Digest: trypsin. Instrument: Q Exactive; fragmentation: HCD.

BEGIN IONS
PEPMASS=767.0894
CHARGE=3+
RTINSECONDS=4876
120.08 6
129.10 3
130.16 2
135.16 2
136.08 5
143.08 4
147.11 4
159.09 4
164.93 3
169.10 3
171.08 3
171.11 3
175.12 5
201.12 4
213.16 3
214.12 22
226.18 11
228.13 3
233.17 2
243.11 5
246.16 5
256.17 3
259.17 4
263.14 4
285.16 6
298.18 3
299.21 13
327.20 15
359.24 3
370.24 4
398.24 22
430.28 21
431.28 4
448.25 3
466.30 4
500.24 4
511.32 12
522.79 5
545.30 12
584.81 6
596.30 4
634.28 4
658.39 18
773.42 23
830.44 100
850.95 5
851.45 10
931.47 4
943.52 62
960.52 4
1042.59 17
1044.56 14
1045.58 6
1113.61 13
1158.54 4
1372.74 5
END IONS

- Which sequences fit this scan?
  AAAIALSESLSTAAVIGDLDALAR
Match confidence: confident, 99%
Other contenders: n/a

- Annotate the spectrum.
  y8 at 830.44; y9 at 943.52; y7 at 773.42; b3 at 214.12; b5 at 398.24; y4 at 430.28; y6 at 658.39; y10 at 1042.59; b4 at 327.20; a4 at 299.21; y11 at 1113.61; b6 at 511.32; y5 at 545.30; y17²⁺ at 851.45; y1 at 175.12; y2 at 246.16; y14 at 1372.74; a5 at 370.24; b2 at 143.08; int LS at 201.12; int VI at 213.16; int AAI at 256.17; int AV at 171.11; y3 at 359.24

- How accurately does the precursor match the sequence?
  The calculated m/z comes out at 767.0883, for an error of +1.4 ppm.

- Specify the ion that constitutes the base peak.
  The ion at m/z 830.44 is y8, corresponding to the last 8 residues (GDLDALAR), charge 1+.

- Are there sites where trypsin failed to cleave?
  There are none.

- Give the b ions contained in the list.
  b2, b3, b4, b5 and b6.